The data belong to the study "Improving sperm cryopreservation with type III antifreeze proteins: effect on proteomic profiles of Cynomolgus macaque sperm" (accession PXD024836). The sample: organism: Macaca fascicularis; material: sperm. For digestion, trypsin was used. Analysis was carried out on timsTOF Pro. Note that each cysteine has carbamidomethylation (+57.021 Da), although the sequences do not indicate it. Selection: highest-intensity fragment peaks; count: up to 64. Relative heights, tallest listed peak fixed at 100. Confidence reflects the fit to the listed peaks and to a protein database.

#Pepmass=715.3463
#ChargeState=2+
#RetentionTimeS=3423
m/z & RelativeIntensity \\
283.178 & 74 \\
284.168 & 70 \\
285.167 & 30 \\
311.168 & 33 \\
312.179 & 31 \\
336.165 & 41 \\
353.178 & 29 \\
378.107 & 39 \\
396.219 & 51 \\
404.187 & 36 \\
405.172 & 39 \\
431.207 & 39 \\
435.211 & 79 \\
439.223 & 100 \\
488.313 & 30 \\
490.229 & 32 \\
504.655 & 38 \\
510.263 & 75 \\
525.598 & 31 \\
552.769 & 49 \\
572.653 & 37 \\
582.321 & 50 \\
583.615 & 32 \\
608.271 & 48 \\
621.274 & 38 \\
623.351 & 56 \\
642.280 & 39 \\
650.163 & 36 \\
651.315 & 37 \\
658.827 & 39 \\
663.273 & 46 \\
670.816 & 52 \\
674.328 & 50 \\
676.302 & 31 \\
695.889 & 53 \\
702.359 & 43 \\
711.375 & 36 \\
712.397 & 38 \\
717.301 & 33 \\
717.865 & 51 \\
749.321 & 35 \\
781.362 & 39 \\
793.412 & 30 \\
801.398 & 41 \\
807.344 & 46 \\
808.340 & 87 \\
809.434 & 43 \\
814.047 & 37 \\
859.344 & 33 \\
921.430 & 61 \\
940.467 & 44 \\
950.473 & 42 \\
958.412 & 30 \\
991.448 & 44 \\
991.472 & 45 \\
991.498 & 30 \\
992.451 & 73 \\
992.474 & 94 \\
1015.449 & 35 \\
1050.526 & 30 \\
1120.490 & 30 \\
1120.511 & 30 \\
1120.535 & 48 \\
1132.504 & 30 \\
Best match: NT[Dehydrated]LQAIWMMDPK
Reliability: probable, 85%
Alternative assignments: none found
Mass error: -7.9 ppm
Backbone bonds with an ion: 6 of 11
Residues the ladder does not order: N1-L3, M9-K12
Identified fragments:
490.229 → y4
621.274 → y5
807.344 → y6
404.187 → y6^2
991.472 → y8
311.168 → b3
439.223 → b4
510.263 → b5
623.351 → b6
809.434 → b7
940.467 → b8
283.178 → a3
396.219 → int. T[Dehydrated]LQA
431.207 → int. IWM